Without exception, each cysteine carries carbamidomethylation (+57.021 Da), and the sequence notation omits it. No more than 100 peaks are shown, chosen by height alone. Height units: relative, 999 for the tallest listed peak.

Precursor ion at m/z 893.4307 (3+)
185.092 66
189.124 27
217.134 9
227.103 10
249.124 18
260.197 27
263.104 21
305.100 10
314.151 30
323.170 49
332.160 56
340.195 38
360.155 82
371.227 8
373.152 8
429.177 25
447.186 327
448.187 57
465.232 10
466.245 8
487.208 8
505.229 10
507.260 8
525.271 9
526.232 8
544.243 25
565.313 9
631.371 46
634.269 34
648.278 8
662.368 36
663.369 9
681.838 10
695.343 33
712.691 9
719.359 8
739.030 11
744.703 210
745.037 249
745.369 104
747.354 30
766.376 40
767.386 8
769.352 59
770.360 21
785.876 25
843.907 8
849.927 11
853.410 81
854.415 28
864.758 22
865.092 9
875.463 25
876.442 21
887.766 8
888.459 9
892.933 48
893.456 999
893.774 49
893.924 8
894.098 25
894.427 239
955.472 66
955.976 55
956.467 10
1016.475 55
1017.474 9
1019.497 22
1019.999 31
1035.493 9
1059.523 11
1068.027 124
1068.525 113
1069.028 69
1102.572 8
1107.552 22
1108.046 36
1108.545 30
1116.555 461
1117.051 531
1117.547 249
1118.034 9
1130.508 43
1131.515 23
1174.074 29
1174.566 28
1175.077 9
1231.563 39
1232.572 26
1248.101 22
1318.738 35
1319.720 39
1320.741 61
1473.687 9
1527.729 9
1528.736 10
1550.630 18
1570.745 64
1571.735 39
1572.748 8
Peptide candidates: {"SPFDPPGAPNKPEITNYSASTCSLK": "very strong"}
Modified residues: only the fixed ones | Calculated monoisotopic mass: 2677.2694 Da | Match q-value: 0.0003 | Protein: non-specific serine/threonine protein kinase (PSYICH_LOCUS4557, A0A9P0CR31) | Location: 6311-6335
Explained peaks:
185.09	b2
227.10	int. PE
260.20	y2
263.10	int. FD
314.15	b3-H2O
323.17	int. PPGA
332.16	b3
340.20	int. PNK
360.16	int. PFD
429.18	b4-H2O
447.19	b4
448.19	b4 isotope
507.26	y4
526.23	b5-H2O
544.24	b5
565.31	int. PGAPNK
695.34	y6
766.38	y7
767.39	y7 isotope
769.35	b8
770.36	b8 isotope
785.88	y14^2+
849.93	y15^2+
853.41	y8
854.42	y8 isotope
955.47	y17^2+
955.98	y17^2+ isotope
1016.48	y9
1017.47	y9 isotope
1019.50	y19^2+
1020.00	y19^2+ isotope
1059.52	y20-NH3^2+
1068.03	y20^2+
1068.53	y20^2+ isotope
1069.03	y20^2+ 2nd isotope
1107.55	y21-H2O^2+
1108.05	y21-NH3^2+
1108.55	y21-NH3^2+ isotope
1116.56	y21^2+
1117.05	y21^2+ isotope
1117.55	y21^2+ 2nd isotope
1130.51	y10
1131.52	y10 isotope
1174.07	y22^2+
1174.57	y22^2+ isotope
1175.08	y22^2+ 2nd isotope
1231.56	y11
1232.57	y11 isotope
1473.69	y13
1570.75	y14
1571.74	y14 isotope
1572.75	y14 2nd isotope

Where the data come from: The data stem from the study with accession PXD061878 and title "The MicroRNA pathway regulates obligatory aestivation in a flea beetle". The sample originates from Psylliodes chrysocephalus. Conditions of this sample: material: whole body, adult females (pool of 4). Protease for the digest: trypsin. Note that the data were acquired on Q Exactive with HCD fragmentation.